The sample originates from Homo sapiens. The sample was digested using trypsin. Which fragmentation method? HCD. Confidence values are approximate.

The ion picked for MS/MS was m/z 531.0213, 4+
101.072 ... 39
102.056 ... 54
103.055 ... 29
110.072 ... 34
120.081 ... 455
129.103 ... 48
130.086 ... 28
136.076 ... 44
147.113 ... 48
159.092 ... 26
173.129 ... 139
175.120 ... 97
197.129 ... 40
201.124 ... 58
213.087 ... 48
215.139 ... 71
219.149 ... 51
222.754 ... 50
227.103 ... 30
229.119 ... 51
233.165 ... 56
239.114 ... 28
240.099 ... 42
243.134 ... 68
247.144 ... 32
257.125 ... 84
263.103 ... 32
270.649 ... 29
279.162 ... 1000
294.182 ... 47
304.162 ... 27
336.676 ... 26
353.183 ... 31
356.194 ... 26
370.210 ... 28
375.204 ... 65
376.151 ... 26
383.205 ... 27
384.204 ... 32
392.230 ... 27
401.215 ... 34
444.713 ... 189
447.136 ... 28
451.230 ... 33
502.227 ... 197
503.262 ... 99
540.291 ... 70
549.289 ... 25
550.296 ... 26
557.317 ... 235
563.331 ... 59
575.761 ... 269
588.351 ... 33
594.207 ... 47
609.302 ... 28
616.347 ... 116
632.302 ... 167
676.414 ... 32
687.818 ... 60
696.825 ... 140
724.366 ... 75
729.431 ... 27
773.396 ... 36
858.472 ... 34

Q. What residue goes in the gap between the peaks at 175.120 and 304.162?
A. Gap 129.042: glutamate (E), residue mass 129.043.

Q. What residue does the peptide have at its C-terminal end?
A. The residue is arginine (R).

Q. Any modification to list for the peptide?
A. The answer is no.

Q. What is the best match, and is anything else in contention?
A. FVQQLLELFDSEDPRER (high, 99%)

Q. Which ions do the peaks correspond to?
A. 101.072 [immonium Q], 102.056 [immonium E], 120.081 [immonium F], 175.120 [y1], 213.087 [int(DP)], 215.139 [int(LE-CO)], 219.149 [a2], 243.134 [int(LE)], 247.144 [b2], 257.125 [int(QQ)], 263.103 [int(FD)], 270.649 [y4-NH3^2], 279.162 [y4^2], 304.162 [y2], 336.676 [y5^2], 356.194 [int(VQQ)], 370.210 [int(QQL)], 375.204 [b3], 383.205 [int(PRE)], 444.713 [y7^2], 447.136 [int(DSED)], 502.227 [y8^2], 503.262 [b4], 540.291 [y4-NH3], 557.317 [y4], 575.761 [y9^2], 588.351 [a5], 616.347 [b5], 632.302 [y10^2], 687.818 [y11-H2O^2], 696.825 [y11^2], 729.431 [b6], 858.472 [b7]

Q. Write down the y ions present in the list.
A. y1, y2, y4, y5, y7, y8, y9, y10 and y11.